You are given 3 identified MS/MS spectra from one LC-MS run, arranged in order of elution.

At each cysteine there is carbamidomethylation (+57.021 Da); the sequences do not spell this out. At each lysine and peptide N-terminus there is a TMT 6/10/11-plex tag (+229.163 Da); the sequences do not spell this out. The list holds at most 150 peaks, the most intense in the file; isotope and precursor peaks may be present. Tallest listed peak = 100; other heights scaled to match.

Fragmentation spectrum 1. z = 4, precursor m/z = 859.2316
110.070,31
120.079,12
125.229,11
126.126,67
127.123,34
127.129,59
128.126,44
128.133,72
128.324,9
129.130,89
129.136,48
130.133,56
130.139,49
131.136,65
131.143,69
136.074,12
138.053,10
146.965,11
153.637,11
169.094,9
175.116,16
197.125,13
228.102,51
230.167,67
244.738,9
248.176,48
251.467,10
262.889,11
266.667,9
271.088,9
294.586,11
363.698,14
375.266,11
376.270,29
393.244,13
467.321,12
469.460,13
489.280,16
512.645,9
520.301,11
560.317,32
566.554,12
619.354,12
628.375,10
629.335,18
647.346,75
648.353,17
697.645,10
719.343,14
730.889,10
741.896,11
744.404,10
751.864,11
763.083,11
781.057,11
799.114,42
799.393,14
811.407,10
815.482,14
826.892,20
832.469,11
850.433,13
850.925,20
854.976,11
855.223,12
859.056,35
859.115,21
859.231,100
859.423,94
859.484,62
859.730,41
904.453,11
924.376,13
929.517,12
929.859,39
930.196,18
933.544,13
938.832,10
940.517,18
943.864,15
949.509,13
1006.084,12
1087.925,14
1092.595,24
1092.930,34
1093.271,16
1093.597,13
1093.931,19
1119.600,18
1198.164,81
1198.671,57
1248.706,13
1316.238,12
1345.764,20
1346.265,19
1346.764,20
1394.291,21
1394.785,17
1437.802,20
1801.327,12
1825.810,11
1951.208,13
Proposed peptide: TSAASPPVVPSAEQPRPIVEEELSKK (probable)
Assignments: 126.126 is reporter | 127.123 is reporter | 127.129 is reporter | 128.126 is reporter | 128.133 is reporter | 129.130 is reporter | 129.136 is reporter | 130.133 is reporter | 130.139 is reporter | 131.136 is reporter | 131.143 is reporter | 230.167 is whole tag | 376.270 is y1 | 393.244 is PPVV internal | 467.321 is y4++ | 489.280 is b3 | 560.317 is b4 | 619.354 is a5 | 628.375 is y12+++ | 629.335 is b5-H2O | 647.346 is b5 | 648.353 is b5 isotope | 744.404 is b6 | 799.114 is y17+++ | 815.482 is y10++ | 854.976 is precursor-NH3++++ | 855.223 is precursor-NH3++++ isotope | 859.231 is precursor++++ | 859.484 is precursor++++ isotope | 859.730 is precursor++++ 2nd isotope | 929.859 is y21+++ | 930.196 is y21+++ isotope | 933.544 is y12-NH3++ | 940.517 is b8 | 1006.084 is y13++ | 1198.164 is y17++ | 1198.671 is y17++ isotope | 1345.764 is y20++ | 1346.265 is y20++ isotope | 1346.764 is y20++ 2nd isotope | 1394.291 is y21++ | 1394.785 is y21++ isotope | 1437.802 is y22++

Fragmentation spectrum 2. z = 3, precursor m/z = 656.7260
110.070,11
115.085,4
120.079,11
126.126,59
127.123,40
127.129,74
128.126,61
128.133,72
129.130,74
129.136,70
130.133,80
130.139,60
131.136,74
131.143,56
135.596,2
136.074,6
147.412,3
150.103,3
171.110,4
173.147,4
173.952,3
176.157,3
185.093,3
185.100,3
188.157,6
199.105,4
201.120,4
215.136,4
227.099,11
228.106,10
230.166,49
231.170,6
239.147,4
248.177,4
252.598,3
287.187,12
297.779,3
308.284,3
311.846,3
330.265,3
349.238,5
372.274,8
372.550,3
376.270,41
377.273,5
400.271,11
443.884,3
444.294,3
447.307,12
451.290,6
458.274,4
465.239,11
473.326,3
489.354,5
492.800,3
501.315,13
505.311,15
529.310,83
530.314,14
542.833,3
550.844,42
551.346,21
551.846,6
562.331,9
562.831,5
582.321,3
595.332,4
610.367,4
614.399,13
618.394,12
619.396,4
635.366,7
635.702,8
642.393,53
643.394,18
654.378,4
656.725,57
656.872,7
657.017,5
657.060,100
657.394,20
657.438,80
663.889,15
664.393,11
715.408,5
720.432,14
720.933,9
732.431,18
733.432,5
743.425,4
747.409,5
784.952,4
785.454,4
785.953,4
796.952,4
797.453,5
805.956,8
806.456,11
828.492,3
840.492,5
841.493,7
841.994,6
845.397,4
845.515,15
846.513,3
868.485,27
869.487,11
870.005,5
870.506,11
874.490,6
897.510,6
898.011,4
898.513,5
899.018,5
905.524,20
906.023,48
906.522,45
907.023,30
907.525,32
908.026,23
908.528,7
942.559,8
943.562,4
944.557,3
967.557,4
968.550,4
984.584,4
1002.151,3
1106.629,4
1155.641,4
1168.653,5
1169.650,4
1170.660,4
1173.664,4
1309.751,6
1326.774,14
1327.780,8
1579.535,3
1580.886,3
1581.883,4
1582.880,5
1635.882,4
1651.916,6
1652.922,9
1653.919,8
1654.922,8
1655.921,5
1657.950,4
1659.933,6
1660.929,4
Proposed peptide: GIEIPEVRLNLEK (confident)
Assignments: 126.126 is reporter | 127.123 is reporter | 127.129 is reporter | 128.126 is reporter | 128.133 is reporter | 129.130 is reporter | 129.136 is reporter | 130.133 is reporter | 130.139 is reporter | 131.136 is reporter | 131.143 is reporter | 199.105 is PE-CO internal | 227.099 is PE internal | 230.166 is whole tag | 231.170 is whole tag isotope | 287.187 is b1 | 372.274 is a2 | 376.270 is y1 | 377.273 is y1 isotope | 400.271 is b2 | 492.800 is y6-NH3++ | 501.315 is y6++ | 505.311 is y2 | 529.310 is b3 | 530.314 is b3 isotope | 550.844 is y7++ | 551.346 is y7++ isotope | 551.846 is y7++ 2nd isotope | 562.331 is b8++ | 562.831 is b8++ isotope | 614.399 is a4 | 618.394 is y3 | 619.396 is y3 isotope | 642.393 is b4 | 643.394 is b4 isotope | 656.725 is precursor+++ | 657.060 is precursor+++ isotope | 657.394 is precursor+++ 2nd isotope | 663.889 is y9++ | 664.393 is y9++ isotope | 715.408 is y4-NH3 | 720.432 is y10++ | 720.933 is y10++ isotope | 732.431 is y4 | 733.432 is y4 isotope | 784.952 is y11++ | 785.454 is y11++ isotope | 785.953 is y11++ 2nd isotope | 796.952 is b12++ | 797.453 is b12++ isotope | 828.492 is y5-NH3 | 840.492 is a6 | 841.493 is y12++ | 841.994 is y12++ isotope | 845.515 is y5 | 846.513 is y5 isotope | 868.485 is b6 | 869.487 is b6 isotope | 967.557 is b7 | 984.584 is y6-NH3 | 1106.629 is b8-NH3 | 1309.751 is y9-NH3 | 1326.774 is y9 | 1327.780 is y9 isotope

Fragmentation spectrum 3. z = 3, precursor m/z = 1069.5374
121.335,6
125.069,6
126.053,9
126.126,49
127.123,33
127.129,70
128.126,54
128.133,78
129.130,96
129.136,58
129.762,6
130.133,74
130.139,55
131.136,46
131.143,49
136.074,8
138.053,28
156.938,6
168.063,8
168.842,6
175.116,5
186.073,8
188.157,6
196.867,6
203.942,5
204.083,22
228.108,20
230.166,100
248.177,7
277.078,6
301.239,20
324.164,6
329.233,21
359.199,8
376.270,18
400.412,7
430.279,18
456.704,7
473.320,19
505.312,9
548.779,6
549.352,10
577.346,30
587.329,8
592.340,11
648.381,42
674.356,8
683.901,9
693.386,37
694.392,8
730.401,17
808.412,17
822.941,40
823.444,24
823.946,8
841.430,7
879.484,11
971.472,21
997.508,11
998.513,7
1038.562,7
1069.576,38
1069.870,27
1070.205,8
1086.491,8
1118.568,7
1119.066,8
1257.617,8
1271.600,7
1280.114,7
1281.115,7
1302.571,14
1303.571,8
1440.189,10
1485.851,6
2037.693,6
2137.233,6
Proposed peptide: VTFAPTYKYDLFSEDYDTSEK (confident)
Assignments: 126.126 is reporter | 127.123 is reporter | 127.129 is reporter | 128.126 is reporter | 128.133 is reporter | 129.130 is reporter | 129.136 is reporter | 130.133 is reporter | 130.139 is reporter | 131.136 is reporter | 131.143 is reporter | 136.074 is imm Y | 230.166 is whole tag | 301.239 is a1 | 329.233 is b1 | 376.270 is y1 | 430.279 is b2 | 505.312 is y2 | 549.352 is a3 | 577.346 is b3 | 592.340 is y3 | 648.381 is b4 | 683.901 is b8++ | 693.386 is y4 | 694.392 is y4 isotope | 808.412 is y5 | 822.941 is b10++ | 823.444 is b10++ isotope | 823.946 is b10++ 2nd isotope | 879.484 is b11++ | 971.472 is y6 | 997.508 is PTYKYD internal | 998.513 is PTYKYD internal isotope | 1086.491 is y7 | 1118.568 is b15++ | 1119.066 is b15++ isotope | 1257.617 is b17++ | 1271.600 is y17-NH3++ | 1280.114 is y17++ | 1302.571 is y9 | 1303.571 is y9 isotope

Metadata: Species of origin: Mus musculus. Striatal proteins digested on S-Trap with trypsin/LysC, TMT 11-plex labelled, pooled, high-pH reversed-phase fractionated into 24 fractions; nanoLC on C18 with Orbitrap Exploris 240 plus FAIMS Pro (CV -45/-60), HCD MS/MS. Recorded for this sample: run type: fraction series; material: striatum; mixed conditions: vehicle + L-dopa and sitagliptin + L-dopa; fraction: fraction 09. The protease used was trypsin. Which instrument and fragmentation? Orbitrap Exploris 240 and HCD.